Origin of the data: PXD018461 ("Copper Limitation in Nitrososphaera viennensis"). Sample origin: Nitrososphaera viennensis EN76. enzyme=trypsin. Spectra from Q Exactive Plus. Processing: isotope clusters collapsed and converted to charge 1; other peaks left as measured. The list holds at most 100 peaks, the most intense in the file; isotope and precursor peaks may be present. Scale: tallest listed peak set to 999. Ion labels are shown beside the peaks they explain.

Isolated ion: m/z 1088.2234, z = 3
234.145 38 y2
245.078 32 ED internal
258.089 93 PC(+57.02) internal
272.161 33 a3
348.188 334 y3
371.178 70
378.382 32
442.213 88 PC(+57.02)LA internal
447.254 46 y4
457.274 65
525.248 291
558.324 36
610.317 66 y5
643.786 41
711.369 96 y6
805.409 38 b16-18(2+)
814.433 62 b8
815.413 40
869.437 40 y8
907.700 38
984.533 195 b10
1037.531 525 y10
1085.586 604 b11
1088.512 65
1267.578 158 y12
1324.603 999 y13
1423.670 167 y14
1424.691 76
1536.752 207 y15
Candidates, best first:
- AVEDLKASGITPC(+57.02)LATVLVGDDPASATYVNSK [0.90]
Formula: C141H232N36O50S
Calculated monoisotopic mass: 3261.6439 Da
Precursor mass error: +1.4 ppm
Matched intensity: 84%
Cleavages seen: 14 of 31
Source protein: Bifunctional protein FolD (folD, A0A060HIF3)
Residues: 22-53
Neutral mass: 3261.648 Da